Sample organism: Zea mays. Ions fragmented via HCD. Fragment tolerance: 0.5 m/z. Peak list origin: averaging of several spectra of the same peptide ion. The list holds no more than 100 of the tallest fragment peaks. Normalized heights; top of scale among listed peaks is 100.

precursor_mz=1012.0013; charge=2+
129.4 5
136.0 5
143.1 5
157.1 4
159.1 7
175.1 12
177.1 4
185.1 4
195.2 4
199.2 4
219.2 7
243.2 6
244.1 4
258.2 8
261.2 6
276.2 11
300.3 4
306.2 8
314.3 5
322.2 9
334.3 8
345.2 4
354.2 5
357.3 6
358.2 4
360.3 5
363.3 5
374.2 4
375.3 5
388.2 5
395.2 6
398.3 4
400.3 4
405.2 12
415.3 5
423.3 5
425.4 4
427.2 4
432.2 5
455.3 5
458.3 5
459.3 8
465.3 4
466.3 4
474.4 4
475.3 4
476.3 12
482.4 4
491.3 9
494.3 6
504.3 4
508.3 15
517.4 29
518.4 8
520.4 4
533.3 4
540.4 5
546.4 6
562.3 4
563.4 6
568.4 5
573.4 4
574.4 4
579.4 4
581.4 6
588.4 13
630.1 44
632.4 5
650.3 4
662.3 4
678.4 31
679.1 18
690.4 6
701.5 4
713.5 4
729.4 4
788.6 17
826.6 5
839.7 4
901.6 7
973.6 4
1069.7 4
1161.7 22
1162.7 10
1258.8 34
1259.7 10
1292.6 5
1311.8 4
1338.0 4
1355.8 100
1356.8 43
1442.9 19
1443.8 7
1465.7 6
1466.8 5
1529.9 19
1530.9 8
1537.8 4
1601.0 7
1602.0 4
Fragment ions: 175.1 is y1+; 517.4 is y5+; 588.4 is y6+; 701.5 is y7+; 788.6 is y8+; 901.6 is y9+; 1161.7 is y11+; 1258.8 is y12+; 630.1 is y12++; 1355.8 is y13+; 678.4 is y13++; 1442.9 is y14+; 1529.9 is y15+; 1601.0 is y16+; 219.2 is b2+; 276.2 is b3+; 423.3 is b4+; 494.3 is b5+; 258.2 is b3-H2O+; 405.2 is b4-H2O+; 476.3 is b5-H2O+; 563.4 is b6-H2O+; 650.3 is b7-H2O+; 395.2 is a4+; 518.4 is y5+ iso1; 1162.7 is y11+ iso1; 1259.7 is y12+ iso1; 1356.8 is y13+ iso1; 1443.8 is y14+ iso1; 1530.9 is y15+ iso1; 1602.0 is y16+ iso1
Likeliest peptide: SMGFASSPPPYLSLAPSTGR
Confidence: 0.99
PTMs: none
Monoisotopic mass: 2021.9881 Da
Matched intensity: 59%
Bonds covered: 14 of 19